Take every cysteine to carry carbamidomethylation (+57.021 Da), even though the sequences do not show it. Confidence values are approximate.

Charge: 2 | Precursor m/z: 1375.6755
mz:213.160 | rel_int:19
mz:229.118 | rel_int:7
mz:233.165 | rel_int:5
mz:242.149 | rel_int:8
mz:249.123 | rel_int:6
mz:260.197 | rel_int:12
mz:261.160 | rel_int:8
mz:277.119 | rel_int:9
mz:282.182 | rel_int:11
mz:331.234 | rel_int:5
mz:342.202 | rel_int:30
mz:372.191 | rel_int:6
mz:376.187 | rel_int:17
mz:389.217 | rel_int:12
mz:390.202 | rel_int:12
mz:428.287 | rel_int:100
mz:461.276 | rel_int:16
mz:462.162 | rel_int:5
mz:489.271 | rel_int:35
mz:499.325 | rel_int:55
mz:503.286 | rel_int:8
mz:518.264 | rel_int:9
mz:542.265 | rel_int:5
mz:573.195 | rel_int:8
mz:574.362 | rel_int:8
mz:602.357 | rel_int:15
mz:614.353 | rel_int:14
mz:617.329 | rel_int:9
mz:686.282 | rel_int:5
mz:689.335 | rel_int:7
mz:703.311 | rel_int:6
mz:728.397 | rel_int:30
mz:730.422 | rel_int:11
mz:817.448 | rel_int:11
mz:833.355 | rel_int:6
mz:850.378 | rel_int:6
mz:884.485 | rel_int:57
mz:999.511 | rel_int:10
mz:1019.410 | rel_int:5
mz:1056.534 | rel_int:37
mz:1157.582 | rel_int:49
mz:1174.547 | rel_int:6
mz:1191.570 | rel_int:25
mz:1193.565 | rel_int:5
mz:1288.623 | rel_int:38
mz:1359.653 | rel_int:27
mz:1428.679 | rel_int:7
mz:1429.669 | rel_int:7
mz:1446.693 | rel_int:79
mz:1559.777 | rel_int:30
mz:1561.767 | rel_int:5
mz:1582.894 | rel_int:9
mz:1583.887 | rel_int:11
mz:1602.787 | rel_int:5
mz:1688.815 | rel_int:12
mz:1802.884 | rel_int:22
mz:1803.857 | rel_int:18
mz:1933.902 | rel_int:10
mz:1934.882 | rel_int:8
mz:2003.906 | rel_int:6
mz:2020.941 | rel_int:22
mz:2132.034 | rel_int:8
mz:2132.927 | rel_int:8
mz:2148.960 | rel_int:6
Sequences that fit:
- IVEFLQSMNEISAMTGDGVNDAPALK (prob. 99%)
Mods: none | Elemental formula: C118H192N30O41S2 | Theoretical neutral mass: 2749.3303 Da | Intensity explained: 84% | Bond coverage: 21 of 25 | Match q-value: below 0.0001 | Taxon: Drosophila melanogaster | Measured neutral mass: 2749.336 Da
Fragment annotation:
213.16  b2
229.12  internal VE
233.17  internal FL-CO
242.15  internal LQ
249.12  internal EF-CO
260.20  y2
261.16  internal FL
277.12  internal EF
282.18  internal PAL
331.23  y3
342.20  b3
372.19  internal EFL-H2O
376.19  internal VEF
389.22  internal FLQ
390.20  internal EFL
428.29  y4
461.28  a4
489.27  b4
499.33  y5
518.26  internal EFLQ
574.36  a5
602.36  b5
614.35  y6
728.40  y7
730.42  b6
817.45  b7
884.49  y9
999.51  y10
1056.53  y11
1157.58  y12
1174.55  b10-NH3
1191.57  b10
1288.62  y13
1359.65  y14
1428.68  y15-H2O
1429.67  y15-NH3
1446.69  y15
1559.78  y16
1688.82  y17
1933.90  y19
2003.91  y20-NH3
2020.94  y20

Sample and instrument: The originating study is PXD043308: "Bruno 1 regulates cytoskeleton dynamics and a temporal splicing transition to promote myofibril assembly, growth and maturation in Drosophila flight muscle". The origin of the sample is Drosophila melanogaster. The study examines how the CELF family RNA-binding protein Bruno 1 (Bru1) controls myofibril assembly, growth and maturation and a developmental splicing transition in Drosophila indirect flight muscle. Whole-proteome label-free mass spectrometry compared control (w1118) and bru1 mutant (bru1M2) flight muscle at 72 h after puparium formation and in 1-day adults, with 4 biological replicates per genotype, alongside mRNA-Seq. Sample details: material: flight muscle. The peptides come from proteins digested with trypsin. MS instrument: Q Exactive HF | fragmentation: HCD.